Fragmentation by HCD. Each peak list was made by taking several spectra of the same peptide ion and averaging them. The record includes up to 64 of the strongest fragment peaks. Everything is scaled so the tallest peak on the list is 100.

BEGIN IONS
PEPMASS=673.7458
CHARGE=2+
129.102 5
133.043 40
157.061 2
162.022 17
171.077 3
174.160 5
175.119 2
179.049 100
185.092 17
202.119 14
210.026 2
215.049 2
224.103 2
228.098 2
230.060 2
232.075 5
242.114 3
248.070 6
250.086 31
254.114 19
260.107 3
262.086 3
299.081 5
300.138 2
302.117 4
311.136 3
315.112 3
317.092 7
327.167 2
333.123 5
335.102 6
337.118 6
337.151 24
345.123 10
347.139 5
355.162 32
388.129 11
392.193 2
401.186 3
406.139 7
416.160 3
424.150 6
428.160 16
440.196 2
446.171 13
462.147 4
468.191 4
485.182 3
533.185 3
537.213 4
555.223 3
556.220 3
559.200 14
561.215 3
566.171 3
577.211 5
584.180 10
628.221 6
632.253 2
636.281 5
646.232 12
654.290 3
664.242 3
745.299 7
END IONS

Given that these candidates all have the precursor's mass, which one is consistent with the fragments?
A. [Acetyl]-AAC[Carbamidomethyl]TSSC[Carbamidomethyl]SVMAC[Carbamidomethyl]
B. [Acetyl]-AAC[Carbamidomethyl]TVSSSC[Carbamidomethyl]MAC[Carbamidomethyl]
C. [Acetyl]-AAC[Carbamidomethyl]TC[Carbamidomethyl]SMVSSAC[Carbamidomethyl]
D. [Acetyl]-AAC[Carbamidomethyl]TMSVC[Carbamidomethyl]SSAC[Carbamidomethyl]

Choice D, [Acetyl]-AAC[Carbamidomethyl]TMSVC[Carbamidomethyl]SSAC[Carbamidomethyl]. Matched b and y ions stand at 6 for A, 6 for B, 7 for C and 10 for D.

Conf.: 99%
Annotated peaks:
m/z 179.049: y1
m/z 133.043: immonium C(cam)
m/z 250.086: y2
m/z 185.092: b2
m/z 428.160: b4-H2O
m/z 559.200: b5-H2O
m/z 446.171: b4
m/z 646.232: b6-H2O
m/z 345.123: b3
m/z 584.180: y5
m/z 406.139: y4-H2O
m/z 745.299: b7-H2O
m/z 317.092: int(C[Carbamidomethyl]SS-H2O)
m/z 337.118: y3
m/z 424.150: y4
m/z 335.102: int(C[Carbamidomethyl]SS)
m/z 248.070: int(C[Carbamidomethyl]S)
m/z 347.139: int(SVC[Carbamidomethyl])
m/z 232.075: y2-H2O
m/z 577.211: b5
m/z 333.123: int(AC[Carbamidomethyl]T)
m/z 664.242: b6
m/z 260.107: int(VC[Carbamidomethyl])
m/z 566.171: y5-H2O
m/z 262.086: int(C[Carbamidomethyl]T)
m/z 315.112: int(AC[Carbamidomethyl]T-H2O)
m/z 230.060: int(C[Carbamidomethyl]S-H2O)